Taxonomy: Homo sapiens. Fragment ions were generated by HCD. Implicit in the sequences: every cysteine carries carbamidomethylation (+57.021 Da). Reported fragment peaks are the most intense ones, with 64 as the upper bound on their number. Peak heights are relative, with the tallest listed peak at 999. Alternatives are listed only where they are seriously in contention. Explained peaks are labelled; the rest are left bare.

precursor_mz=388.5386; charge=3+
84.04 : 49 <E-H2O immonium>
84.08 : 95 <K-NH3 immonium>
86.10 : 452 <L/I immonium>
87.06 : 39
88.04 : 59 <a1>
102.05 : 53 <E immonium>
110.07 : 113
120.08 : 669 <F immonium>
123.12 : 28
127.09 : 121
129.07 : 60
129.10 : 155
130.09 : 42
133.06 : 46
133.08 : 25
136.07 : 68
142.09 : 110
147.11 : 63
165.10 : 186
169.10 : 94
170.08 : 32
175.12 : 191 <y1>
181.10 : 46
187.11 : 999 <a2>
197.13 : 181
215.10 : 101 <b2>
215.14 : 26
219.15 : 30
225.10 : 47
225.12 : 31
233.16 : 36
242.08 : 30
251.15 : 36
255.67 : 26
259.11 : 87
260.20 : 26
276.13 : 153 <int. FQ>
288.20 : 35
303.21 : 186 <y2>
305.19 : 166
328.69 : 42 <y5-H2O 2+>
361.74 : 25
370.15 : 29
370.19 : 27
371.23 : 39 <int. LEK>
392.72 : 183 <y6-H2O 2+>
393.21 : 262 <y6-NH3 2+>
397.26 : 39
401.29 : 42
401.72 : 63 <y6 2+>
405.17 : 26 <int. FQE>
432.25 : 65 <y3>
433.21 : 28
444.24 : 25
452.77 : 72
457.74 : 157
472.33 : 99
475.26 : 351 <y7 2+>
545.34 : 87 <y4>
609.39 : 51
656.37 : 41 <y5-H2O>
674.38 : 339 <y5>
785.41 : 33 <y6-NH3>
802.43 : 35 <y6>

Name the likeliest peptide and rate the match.
1) DVFQELEKR: very high

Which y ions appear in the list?
y1, y2, y3, y4, y5, y6 and y7.

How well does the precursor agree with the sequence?
Calculated m/z 388.5400 implies an error of -3.7 ppm.

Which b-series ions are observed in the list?
b2.